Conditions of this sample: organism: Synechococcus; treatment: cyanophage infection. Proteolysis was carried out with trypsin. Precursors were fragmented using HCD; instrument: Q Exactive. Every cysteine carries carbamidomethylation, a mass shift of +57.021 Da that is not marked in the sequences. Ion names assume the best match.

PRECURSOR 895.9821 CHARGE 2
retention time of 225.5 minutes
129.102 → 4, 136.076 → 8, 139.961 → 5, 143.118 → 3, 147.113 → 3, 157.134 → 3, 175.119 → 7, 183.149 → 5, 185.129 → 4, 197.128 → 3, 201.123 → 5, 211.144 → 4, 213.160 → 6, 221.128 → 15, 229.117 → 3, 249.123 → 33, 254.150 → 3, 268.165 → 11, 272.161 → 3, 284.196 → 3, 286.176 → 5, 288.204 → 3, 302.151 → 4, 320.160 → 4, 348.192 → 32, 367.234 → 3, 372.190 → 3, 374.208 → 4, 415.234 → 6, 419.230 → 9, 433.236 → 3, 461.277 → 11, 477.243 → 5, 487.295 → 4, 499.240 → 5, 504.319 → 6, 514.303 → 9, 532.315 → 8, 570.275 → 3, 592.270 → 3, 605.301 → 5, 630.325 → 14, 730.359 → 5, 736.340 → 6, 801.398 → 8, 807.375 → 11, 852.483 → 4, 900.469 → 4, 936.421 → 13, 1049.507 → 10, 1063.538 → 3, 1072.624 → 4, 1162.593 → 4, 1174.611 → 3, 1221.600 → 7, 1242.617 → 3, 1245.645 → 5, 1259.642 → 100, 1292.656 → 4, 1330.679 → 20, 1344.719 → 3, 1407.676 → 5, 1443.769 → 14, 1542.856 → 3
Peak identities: 175.12 y1 | 477.24 y5 | 605.30 y6 | 736.34 y7 | 807.38 y8 | 936.42 y9 | 1049.51 y10 | 1162.59 y11 | 1259.64 y12 | 630.33 y12²⁺ | 1330.68 y13 | 1443.77 y14 | 249.12 b2 | 348.19 b3 | 461.28 b4 | 532.32 b5 | 1242.62 y12-NH3 | 514.30 b5-H2O | 221.13 a2 | 504.32 a5 | 157.13 LA-CO internal | 183.15 PL-CO internal | 185.13 LA internal | 211.14 PL internal | 213.16 VL internal | 284.20 VLA internal
Call: TFVLAPLLEAMQGSASR
How sure: 90%
Modified residues: none
Formula: C79H131N21O24S
Theoretical neutral mass: 1789.9397 Da
Cleavages seen: 12 of 16
Measured neutral mass: 1789.950 Da
Stretches of unproven order: T1-F2, G13-S16